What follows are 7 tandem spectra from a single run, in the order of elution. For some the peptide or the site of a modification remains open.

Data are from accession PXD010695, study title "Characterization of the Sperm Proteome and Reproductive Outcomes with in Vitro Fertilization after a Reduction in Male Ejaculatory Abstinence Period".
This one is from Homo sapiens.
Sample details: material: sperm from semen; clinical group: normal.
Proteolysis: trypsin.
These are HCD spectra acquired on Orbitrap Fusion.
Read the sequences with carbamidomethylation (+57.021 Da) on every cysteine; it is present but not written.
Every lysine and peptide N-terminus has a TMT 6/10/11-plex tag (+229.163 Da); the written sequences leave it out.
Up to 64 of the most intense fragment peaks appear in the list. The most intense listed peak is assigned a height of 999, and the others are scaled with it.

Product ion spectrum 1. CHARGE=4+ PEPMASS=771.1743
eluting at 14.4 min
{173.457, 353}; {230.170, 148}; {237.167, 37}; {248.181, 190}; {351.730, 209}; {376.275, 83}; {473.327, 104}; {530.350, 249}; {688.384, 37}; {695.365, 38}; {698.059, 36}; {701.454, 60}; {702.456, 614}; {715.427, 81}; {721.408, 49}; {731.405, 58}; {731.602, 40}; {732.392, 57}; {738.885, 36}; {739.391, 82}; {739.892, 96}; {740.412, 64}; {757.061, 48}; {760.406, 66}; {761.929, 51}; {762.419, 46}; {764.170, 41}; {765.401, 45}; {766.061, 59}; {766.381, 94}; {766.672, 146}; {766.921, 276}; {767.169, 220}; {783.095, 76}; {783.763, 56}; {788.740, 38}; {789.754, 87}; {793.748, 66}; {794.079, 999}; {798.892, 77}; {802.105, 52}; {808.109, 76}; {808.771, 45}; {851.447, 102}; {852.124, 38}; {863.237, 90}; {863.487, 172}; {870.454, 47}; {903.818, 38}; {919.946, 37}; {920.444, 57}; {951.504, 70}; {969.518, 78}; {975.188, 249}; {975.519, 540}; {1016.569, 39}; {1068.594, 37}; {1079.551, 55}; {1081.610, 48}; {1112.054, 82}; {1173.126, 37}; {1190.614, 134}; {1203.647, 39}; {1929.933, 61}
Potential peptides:
1. KDPSKNQGGGLSSSGAGEGQGPK plus a sodium ion in place of a proton (+21.982 Da), site not determined, probability 40%
Peak annotations:
m/z 230.170: cleaved tag
m/z 237.167: y2²⁺
m/z 351.730: b2²⁺
m/z 376.275: y1
m/z 473.327: y2
m/z 530.350: y3
m/z 702.456: b2
m/z 715.427: y5
m/z 766.672: prec-H2O⁴⁺
m/z 766.921: prec-NH3⁴⁺
m/z 767.169: prec-NH3⁴⁺ iso1
m/z 789.754: b18³⁺
m/z 794.079: y21³⁺
m/z 798.892: y16²⁺
m/z 851.447: b20³⁺
m/z 870.454: b21³⁺
m/z 919.946: y18²⁺
m/z 920.444: y18²⁺ iso1
m/z 1190.614: y21²⁺

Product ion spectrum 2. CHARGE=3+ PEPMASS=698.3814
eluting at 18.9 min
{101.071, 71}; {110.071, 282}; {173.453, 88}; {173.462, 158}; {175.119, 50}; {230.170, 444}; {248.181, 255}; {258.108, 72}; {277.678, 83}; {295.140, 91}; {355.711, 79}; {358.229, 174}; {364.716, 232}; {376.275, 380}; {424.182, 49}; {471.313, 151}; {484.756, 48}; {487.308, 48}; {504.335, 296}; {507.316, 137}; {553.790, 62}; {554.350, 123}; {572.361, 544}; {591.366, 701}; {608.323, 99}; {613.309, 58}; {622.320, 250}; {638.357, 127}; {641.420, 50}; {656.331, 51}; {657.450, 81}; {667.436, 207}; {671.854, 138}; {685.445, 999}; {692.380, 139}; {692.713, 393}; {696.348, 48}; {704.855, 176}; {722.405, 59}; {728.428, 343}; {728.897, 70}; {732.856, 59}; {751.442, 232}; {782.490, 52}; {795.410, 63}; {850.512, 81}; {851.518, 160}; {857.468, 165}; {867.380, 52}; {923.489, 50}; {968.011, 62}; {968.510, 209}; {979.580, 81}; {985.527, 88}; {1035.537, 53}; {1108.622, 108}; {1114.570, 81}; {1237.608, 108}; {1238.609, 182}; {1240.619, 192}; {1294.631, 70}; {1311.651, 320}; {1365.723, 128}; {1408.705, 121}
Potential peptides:
1. QITIPS(-18.01)QEQEHSQK, probability 85%
Mods: dehydration on S6 | Elemental formula: C85[13C]8H151N23[15N]2O29 | Calculated monoisotopic mass: 2092.1319 Da | Error: -4.5 ppm | Residues the ladder does not order: none
Peak annotations:
m/z 101.071: imm. Q
m/z 110.071: imm. H
m/z 230.170: cleaved tag
m/z 258.108: int(QE)
m/z 295.140: int(PS(-18.01)Q)
m/z 355.711: y4-H2O²⁺
m/z 358.229: b1
m/z 364.716: y4²⁺
m/z 376.275: y1
m/z 424.182: int(PS(-18.01)QE)
m/z 471.313: b2
m/z 484.756: y6-NH3²⁺
m/z 487.308: y2-NH3
m/z 504.335: y2
m/z 554.350: b3-H2O
m/z 572.361: b3
m/z 591.366: y3
m/z 613.309: y8-NH3²⁺
m/z 656.331: y9²⁺
m/z 657.450: a4
m/z 667.436: b4-H2O
m/z 685.445: b4
m/z 692.380: prec-H2O³⁺
m/z 692.713: prec-NH3³⁺
m/z 696.348: y10-NH3²⁺
m/z 704.855: y10²⁺
m/z 728.428: y4
m/z 782.490: b5
m/z 795.410: b12²⁺
m/z 851.518: b6
m/z 857.468: y5
m/z 979.580: b7
m/z 985.527: y6
m/z 1108.622: b8
m/z 1114.570: y7
m/z 1294.631: y9-NH3
m/z 1311.651: y9
m/z 1365.723: b10
m/z 1408.705: y10

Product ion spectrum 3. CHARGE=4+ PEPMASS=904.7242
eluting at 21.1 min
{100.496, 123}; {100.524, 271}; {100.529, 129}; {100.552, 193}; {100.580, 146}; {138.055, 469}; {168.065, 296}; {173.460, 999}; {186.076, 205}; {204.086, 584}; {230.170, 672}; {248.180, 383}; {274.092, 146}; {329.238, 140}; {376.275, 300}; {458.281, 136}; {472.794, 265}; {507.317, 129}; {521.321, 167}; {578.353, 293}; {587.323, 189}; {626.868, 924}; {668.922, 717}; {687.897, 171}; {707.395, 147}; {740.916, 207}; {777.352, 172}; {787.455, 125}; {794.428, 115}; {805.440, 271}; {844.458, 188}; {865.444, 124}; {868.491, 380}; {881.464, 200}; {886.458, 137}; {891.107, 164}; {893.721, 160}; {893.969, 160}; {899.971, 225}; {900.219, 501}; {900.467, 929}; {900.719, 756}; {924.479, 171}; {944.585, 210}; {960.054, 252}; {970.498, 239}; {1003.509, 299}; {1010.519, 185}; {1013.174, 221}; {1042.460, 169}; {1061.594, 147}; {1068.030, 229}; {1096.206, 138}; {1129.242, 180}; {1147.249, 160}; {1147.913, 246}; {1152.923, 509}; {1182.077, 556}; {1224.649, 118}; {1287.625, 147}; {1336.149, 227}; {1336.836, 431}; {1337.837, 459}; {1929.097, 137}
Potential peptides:
1. VEEKPPNPMEGMTEEQKEHEAMK at M+1, probability 99%
Mods: only the fixed ones | Elemental formula: C144[13C]16H260N34[15N]4O49S3 | Calculated monoisotopic mass: 3613.8602 Da | Residues the ladder does not order: P6-N7, P8-M9, G11-E14, E15-K17
Peak annotations:
m/z 230.170: cleaved tag
m/z 329.238: b1
m/z 376.275: y1
m/z 458.281: b2
m/z 472.794: b4²⁺
m/z 507.317: y2
m/z 521.321: b5²⁺
m/z 578.353: y3
m/z 587.323: b3
m/z 626.868: b7²⁺
m/z 707.395: y4
m/z 740.916: b9²⁺
m/z 794.428: y9²⁺
m/z 805.440: b10²⁺
m/z 844.458: y5
m/z 881.464: b17³⁺
m/z 891.107: y19³⁺
m/z 899.971: prec-H2O⁴⁺
m/z 900.219: prec-NH3⁴⁺
m/z 900.467: y11-H2O²⁺
m/z 924.479: b18³⁺
m/z 944.585: b4
m/z 1003.509: y13²⁺
m/z 1013.174: b20³⁺
m/z 1068.030: y14²⁺
m/z 1182.077: y16²⁺
m/z 1287.625: y18²⁺
m/z 1336.149: y19²⁺

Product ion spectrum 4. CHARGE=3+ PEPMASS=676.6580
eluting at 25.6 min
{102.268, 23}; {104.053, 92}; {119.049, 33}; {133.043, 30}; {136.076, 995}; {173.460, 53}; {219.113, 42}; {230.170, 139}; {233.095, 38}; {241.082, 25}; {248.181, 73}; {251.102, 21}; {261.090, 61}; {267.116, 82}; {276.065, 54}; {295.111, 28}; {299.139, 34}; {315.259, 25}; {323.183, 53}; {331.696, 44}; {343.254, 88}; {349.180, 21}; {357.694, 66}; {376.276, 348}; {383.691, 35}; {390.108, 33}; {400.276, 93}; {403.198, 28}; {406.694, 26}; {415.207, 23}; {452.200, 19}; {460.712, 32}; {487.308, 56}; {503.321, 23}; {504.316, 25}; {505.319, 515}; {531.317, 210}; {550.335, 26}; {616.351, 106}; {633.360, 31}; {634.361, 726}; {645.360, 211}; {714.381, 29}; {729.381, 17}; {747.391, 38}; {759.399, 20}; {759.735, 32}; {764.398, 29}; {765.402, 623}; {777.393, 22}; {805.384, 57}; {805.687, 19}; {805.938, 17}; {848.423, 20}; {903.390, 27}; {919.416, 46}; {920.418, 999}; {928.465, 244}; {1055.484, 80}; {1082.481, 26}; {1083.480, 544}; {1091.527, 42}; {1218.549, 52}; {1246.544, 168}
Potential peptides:
1. IGMNCDYYM(+15.99)EEK at M+1, probability 90%
Mods: oxidation on M9 | Elemental formula: C81[13C]8H137N17[15N]2O28S3 | Calculated monoisotopic mass: 2025.9252 Da | Residues the ladder does not order: none
Peak annotations:
m/z 104.053: imm. M
m/z 133.043: imm. C(cam)
m/z 136.076: imm. Y
m/z 230.170: cleaved tag
m/z 276.065: int(CD)
m/z 315.259: a1
m/z 343.254: b1
m/z 376.276: y1
m/z 390.108: int(NCD)
m/z 400.276: b2
m/z 487.308: y2-H2O
m/z 503.321: a3
m/z 505.319: y2
m/z 531.317: b3
m/z 616.351: y3-H2O
m/z 634.361: y3
m/z 645.360: b4
m/z 777.393: a5
m/z 805.384: b5
m/z 903.390: b6-NH3
m/z 920.418: b6
m/z 1055.484: a7
m/z 1083.480: b7
m/z 1218.549: a8
m/z 1246.544: b8

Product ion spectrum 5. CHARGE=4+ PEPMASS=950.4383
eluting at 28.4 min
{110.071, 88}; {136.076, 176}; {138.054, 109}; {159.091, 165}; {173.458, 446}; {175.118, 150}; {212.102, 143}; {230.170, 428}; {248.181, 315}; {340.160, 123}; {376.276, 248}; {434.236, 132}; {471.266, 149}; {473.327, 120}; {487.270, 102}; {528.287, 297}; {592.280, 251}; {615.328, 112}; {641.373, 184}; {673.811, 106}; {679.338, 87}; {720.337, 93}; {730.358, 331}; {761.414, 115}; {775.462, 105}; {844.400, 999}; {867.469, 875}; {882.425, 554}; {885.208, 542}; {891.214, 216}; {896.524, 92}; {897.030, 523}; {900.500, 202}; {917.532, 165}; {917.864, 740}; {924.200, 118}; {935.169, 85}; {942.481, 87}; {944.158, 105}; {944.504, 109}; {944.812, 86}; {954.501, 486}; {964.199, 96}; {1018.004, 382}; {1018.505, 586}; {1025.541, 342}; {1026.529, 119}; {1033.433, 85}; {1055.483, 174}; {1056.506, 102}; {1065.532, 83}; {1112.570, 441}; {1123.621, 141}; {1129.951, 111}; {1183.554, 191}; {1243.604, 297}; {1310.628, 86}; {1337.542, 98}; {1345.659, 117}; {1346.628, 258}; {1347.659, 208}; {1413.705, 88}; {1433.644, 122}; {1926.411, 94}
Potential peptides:
1. GAEQDNPNQYSWGENYAGSSGLMSASPELGPAQR at M+1, probability 90%
2. GAEQDNPNQYSWGEN(+0.98)YAGSSGLMSASPELGPAQR, probability 5%
Mods: only the fixed ones | Elemental formula: C158[13C]4H242N45[15N]O58S | Calculated monoisotopic mass: 3796.7226 Da | Residues the ladder does not order: G1-E3, P7-N8, W12-S20, G21-L22, P27-E28, P31-Q33
Peak annotations, assuming the first:
m/z 136.076: imm. Y
m/z 159.091: imm. W
m/z 175.118: y1
m/z 212.102: int(NP)
m/z 230.170: cleaved tag
m/z 340.160: int(PNQ)
m/z 434.236: y8²⁺
m/z 471.266: y4
m/z 487.270: b3
m/z 528.287: y5
m/z 615.328: b4
m/z 641.373: y6
m/z 730.358: b5
m/z 844.400: b6
m/z 867.469: y8
m/z 954.501: y9
m/z 1025.541: y10
m/z 1055.483: b8
m/z 1112.570: y11
m/z 1183.554: b9
m/z 1243.604: y12
m/z 1346.628: b10
m/z 1413.705: y14
m/z 1433.644: b11

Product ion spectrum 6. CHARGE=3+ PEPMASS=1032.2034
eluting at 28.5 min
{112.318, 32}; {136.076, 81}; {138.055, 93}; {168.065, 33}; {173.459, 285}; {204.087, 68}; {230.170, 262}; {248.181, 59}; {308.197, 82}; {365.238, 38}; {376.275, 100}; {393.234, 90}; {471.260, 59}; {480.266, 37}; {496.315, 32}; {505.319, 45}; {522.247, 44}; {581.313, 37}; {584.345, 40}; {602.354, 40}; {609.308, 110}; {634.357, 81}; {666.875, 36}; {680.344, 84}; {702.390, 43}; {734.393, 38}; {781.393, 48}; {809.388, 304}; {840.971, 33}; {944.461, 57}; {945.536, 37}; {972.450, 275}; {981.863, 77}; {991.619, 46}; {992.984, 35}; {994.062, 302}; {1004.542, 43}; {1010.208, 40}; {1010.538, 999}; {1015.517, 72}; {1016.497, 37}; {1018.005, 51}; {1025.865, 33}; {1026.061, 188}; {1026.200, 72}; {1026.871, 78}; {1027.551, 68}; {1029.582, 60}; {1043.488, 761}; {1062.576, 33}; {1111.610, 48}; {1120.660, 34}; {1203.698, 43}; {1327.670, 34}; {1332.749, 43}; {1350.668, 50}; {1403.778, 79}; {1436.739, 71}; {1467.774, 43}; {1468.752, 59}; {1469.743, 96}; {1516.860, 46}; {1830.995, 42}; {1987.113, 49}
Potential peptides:
1. YSEAEYAPPIYIAEM(+15.99)EKEEK at M+1, probability 99%
Mods: oxidation on M15 | Elemental formula: C132[13C]12H220N25[15N]3O44S | Calculated monoisotopic mass: 3092.5873 Da | Residues the ladder does not order: P8-I10, Y11-I12, A13-M15
Peak annotations:
m/z 136.076: imm. Y
m/z 230.170: cleaved tag
m/z 308.197: int(PPI)
m/z 365.238: a1
m/z 376.275: y1
m/z 393.234: b1
m/z 471.260: int(PPIY)
m/z 480.266: b2
m/z 496.315: y4²⁺
m/z 505.319: y2
m/z 581.313: a3
m/z 584.345: int(PPIYI)
m/z 609.308: b3
m/z 634.357: y3
m/z 680.344: b4
m/z 702.390: y8-CH4SO²⁺
m/z 734.393: y8²⁺
m/z 781.393: a5
m/z 809.388: b5
m/z 944.461: a6
m/z 972.450: b6
m/z 991.619: y4
m/z 994.062: y13-CH4SO²⁺
m/z 1010.538: prec-CH4SO³⁺
m/z 1025.865: prec-H2O³⁺
m/z 1026.061: y13²⁺
m/z 1026.200: prec-NH3³⁺
m/z 1043.488: b7
m/z 1120.660: y5
m/z 1203.698: y6-CH4SO
m/z 1332.749: y7-CH4SO
m/z 1350.668: b10
m/z 1403.778: y8-CH4SO
m/z 1467.774: y8
m/z 1516.860: y9-CH4SO
m/z 1987.113: y13-CH4SO

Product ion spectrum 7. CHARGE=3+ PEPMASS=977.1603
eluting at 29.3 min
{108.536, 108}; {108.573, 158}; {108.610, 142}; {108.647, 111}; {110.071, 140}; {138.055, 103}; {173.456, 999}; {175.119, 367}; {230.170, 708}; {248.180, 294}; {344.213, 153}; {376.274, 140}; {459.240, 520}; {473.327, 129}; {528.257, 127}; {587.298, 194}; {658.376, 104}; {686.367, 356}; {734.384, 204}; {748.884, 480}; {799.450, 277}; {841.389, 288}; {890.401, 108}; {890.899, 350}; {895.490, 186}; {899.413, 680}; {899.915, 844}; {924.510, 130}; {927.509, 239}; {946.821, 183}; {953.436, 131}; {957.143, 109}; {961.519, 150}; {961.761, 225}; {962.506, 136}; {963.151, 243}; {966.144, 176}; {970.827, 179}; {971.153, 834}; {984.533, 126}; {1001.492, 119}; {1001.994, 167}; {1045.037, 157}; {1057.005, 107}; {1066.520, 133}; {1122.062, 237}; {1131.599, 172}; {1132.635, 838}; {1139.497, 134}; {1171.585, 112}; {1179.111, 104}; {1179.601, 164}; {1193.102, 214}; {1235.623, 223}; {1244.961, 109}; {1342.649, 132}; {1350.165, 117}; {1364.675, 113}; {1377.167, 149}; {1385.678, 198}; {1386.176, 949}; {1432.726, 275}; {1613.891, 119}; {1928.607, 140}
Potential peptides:
1. NDQVLQGFSVDKGEFTCPLCR at M+1, probability 99%
Mods: only the fixed ones | Elemental formula: C121[13C]8H204N32[15N]2O39S2 | Calculated monoisotopic mass: 2927.4675 Da | Residues the ladder does not order: S9-D11, G13-E14, F15-C20
Peak annotations:
m/z 175.119: y1
m/z 230.170: cleaved tag
m/z 344.213: b1
m/z 459.240: b2
m/z 528.257: y4-NH3
m/z 587.298: b3
m/z 658.376: a4
m/z 686.367: b4
m/z 748.884: y10²⁺
m/z 799.450: b5
m/z 895.490: b12²⁺
m/z 927.509: b6
m/z 953.436: y7
m/z 970.827: prec-H2O³⁺
m/z 971.153: prec-NH3³⁺
m/z 984.533: b7
m/z 1001.492: y15²⁺
m/z 1001.994: y15²⁺ iso1
m/z 1057.005: y16-NH3²⁺
m/z 1122.062: y17²⁺
m/z 1131.599: b8
m/z 1139.497: y9
m/z 1171.585: y18²⁺
m/z 1235.623: y19²⁺
m/z 1432.726: b11